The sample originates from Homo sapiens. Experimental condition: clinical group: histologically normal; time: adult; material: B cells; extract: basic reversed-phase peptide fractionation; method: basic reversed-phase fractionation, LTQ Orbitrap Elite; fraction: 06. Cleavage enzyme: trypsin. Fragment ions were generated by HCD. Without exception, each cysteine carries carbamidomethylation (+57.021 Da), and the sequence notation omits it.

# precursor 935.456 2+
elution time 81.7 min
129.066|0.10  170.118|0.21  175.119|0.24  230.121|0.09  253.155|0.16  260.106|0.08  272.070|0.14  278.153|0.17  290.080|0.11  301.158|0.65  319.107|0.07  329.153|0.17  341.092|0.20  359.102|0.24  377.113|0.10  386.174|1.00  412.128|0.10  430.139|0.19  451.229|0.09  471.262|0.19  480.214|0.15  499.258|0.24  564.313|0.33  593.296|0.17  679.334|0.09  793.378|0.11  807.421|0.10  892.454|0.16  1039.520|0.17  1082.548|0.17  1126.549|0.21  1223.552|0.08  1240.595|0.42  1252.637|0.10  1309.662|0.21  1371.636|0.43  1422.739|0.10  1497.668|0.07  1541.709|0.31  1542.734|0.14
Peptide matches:
1. ECSALGGLFQTIISDMK [99%]
Modified residues: only the fixed ones
Intensity explained: 25%
Cleavages seen: 10 of 16
From protein: Protein MTSS 1 (MTSS1, O43312)
Location: 8-24
Species: Homo sapiens
Observed mass: 1868.897 Da
Peak identities: 272.070 (b2-H2O) | 278.153 (y2) | 290.080 (b2) | 319.107 (int CSA) | 359.102 (b3-H2O) | 377.113 (b3) | 430.139 (b4-H2O) | 480.214 (y4) | 593.296 (y5) | 807.421 (y7) | 1082.548 (y9) | 1252.637 (y11) | 1309.662 (y12) | 1422.739 (y13)